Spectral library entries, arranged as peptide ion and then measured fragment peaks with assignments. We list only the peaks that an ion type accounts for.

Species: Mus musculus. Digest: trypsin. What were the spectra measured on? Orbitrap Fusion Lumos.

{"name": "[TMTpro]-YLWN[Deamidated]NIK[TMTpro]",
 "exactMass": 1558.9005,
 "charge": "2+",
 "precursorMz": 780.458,
 "data": [[468.277, 999, "b(1)"], [451.319, 759, "y(1)"], [305.214, 647, "cleaved tag"], [581.360, 603, "b(2)"], [678.446, 496, "y(3)"], [440.282, 451, "a(1)"], [793.472, 389, "y(4)"], [882.466, 295, "b(4)"], [564.403, 267, "y(2)"], [136.075, 257, "Imm-Y"], [767.439, 221, "b(3)"], [996.510, 162, "b(5)"], [553.365, 154, "a(2)"], [739.445, 121, "a(3)"], [159.091, 119, "Imm-W"], [979.553, 118, "y(5)"], [1092.634, 70, "y(6)"], [776.451, 55, "y(4)-NH3"]]}
Certainty: 99%

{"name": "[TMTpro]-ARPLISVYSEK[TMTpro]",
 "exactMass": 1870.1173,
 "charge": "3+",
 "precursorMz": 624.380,
 "data": [[451.319, 999, "y(1)"], [1176.740, 510, "a(8)"], [305.214, 426, "cleaved tag"], [136.075, 421, "Imm-Y"], [942.604, 387, "b(6)"], [1392.813, 350, "a(10)"], [667.394, 343, "y(3)"], [1204.736, 308, "b(8)"], [725.462, 306, "b(4)-NH3"], [830.456, 302, "y(4)"], [515.325, 297, "b(2)-NH3"], [1420.810, 268, "b(10)"], [1263.772, 205, "a(9)"], [580.362, 204, "y(2)"], [1291.769, 181, "b(9)"], [306.692, 177, "b(3)-NH3^2"]]}
Certainty: 99%

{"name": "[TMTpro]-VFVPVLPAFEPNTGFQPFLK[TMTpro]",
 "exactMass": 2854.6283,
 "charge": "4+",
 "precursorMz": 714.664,
 "data": [[650.419, 999, "b(3)"], [808.524, 556, "y(4)"], [451.319, 454, "y(1)"], [846.539, 400, "b(5)"], [551.351, 385, "b(2)"], [564.403, 279, "y(2)"], [120.081, 229, "Imm-F"], [404.282, 185, "b(1)"], [959.623, 177, "b(6)"], [711.472, 113, "y(3)"], [445.207, 108, "int(PAFE)"], [747.472, 101, "b(4)"], [169.097, 96, "int(PA)"], [217.133, 93, "int(PF-CO)"], [622.424, 93, "a(3)"], [316.165, 77, "int(PAF)"], [212.103, 68, "int(PN)"], [305.214, 64, "cleaved tag"], [645.299, 61, "int(PNTGFQ)"], [197.128, 60, "int(VP)"], [245.128, 57, "int(PF)"], [818.545, 52, "a(5)"], [313.150, 50, "int(PNT)"], [169.133, 50, "int(VP-CO)"], [919.557, 49, "y(5)-NH3"], [376.288, 47, "a(1)"], [1452.811, 40, "y(10)"], [141.102, 37, "int(PA-CO)"]]}
Certainty: 99%

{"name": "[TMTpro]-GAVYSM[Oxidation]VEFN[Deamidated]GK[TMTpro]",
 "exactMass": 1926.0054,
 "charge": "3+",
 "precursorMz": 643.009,
 "data": [[451.319, 999, "y(1)"], [532.341, 827, "b(3)"], [305.214, 626, "cleaved tag"], [120.080, 578, "Imm-F"], [508.341, 469, "y(2)"], [136.075, 463, "Imm-Y"], [695.403, 434, "b(4)"], [623.368, 378, "y(3)"], [764.425, 365, "b(5)-H2O"], [433.272, 337, "b(2)"], [782.435, 245, "b(5)"], [770.436, 155, "y(4)"], [929.471, 139, "b(6)"]]}
Certainty: 99%

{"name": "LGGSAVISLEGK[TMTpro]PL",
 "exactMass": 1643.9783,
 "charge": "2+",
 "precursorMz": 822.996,
 "data": [[305.214, 999, "cleaved tag"], [718.477, 324, "y(4)"], [386.203, 287, "b(5)"], [368.192, 280, "b(5)-H2O"], [847.519, 268, "y(5)"], [457.276, 254, "a(6)"], [1047.635, 253, "y(7)"], [358.208, 248, "a(5)"], [229.154, 238, "y(2)"], [171.112, 188, "b(2)"], [485.271, 174, "b(6)"], [467.261, 171, "b(6)-H2O"], [297.155, 135, "b(4)-H2O"]]}
Certainty: 99%